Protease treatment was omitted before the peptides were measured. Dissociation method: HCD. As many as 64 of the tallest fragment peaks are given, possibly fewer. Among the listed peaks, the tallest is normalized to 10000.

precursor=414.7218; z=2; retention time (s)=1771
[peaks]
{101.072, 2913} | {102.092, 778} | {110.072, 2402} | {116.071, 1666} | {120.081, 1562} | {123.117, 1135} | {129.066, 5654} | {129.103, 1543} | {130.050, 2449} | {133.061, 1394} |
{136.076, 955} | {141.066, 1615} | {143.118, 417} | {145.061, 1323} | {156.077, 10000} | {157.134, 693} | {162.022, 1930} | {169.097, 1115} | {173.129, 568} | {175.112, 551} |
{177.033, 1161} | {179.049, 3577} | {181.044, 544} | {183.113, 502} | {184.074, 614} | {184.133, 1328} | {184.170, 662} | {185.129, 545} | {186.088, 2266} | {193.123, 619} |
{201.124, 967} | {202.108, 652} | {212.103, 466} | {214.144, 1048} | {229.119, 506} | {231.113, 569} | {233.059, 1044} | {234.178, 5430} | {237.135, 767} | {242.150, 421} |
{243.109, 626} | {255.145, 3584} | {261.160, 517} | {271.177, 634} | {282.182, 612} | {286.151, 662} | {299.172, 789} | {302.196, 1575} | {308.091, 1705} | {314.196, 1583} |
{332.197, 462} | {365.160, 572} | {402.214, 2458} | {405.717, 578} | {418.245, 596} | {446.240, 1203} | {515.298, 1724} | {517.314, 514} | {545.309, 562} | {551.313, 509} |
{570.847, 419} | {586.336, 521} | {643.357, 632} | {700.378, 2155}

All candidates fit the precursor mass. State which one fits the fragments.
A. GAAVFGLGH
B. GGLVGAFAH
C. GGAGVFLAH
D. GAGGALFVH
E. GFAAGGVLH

D. Matched b and y ions stand at 5 for A, 1 for B, 5 for C, 10 for D and 1 for E.

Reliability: very high
Peak assignments: y1+ (156.077) | y2+ (255.145) | y3+ (402.214) | y4+ (515.298) | y5+ (586.336) | y6+ (643.357) | y7+ (700.378) | b2+ (129.066) | b3+ (186.088) | b4+ (243.109) | y2-H2O+ (237.135) | a2+ (101.072) | precursor-H2O++ (405.717) | int AL-CO (157.134) | int AL (185.129) | int GAL (242.150) | int LF (261.160) | int GGAL (299.172) | int ALF (332.197) | immonium H (110.072) | immonium F (120.081)